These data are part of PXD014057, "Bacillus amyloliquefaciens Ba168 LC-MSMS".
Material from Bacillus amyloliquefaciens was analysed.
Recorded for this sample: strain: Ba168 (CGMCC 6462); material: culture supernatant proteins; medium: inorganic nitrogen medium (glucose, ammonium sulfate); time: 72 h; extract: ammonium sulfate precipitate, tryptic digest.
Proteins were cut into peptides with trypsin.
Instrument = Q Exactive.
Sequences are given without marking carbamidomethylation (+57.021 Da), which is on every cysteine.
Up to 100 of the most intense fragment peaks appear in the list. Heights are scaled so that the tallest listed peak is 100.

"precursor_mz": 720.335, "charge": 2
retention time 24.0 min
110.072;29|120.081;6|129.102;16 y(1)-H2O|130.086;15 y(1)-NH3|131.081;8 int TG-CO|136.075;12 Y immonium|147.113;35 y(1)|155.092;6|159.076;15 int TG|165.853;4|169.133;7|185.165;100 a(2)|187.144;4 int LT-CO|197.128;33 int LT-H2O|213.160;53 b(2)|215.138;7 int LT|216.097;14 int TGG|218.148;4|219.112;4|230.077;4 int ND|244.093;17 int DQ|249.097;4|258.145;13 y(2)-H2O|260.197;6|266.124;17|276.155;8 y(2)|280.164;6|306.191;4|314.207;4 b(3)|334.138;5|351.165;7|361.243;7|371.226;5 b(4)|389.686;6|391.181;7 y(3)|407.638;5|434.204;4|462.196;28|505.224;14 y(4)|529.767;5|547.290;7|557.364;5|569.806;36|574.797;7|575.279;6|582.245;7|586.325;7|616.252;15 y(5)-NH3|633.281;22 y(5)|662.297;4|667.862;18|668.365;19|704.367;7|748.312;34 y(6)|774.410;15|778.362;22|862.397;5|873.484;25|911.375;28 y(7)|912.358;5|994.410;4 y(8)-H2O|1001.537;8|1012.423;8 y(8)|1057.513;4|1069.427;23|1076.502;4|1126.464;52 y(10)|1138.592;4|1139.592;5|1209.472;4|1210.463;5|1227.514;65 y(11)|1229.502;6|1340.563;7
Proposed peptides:
* VLTGGTYDQNDEK (prob. 99%)
Intensity explained: 59%
Cleavages seen: 11 of 12
Measured neutral mass: 1438.655 Da
Residues whose order the peaks leave open: V1-L2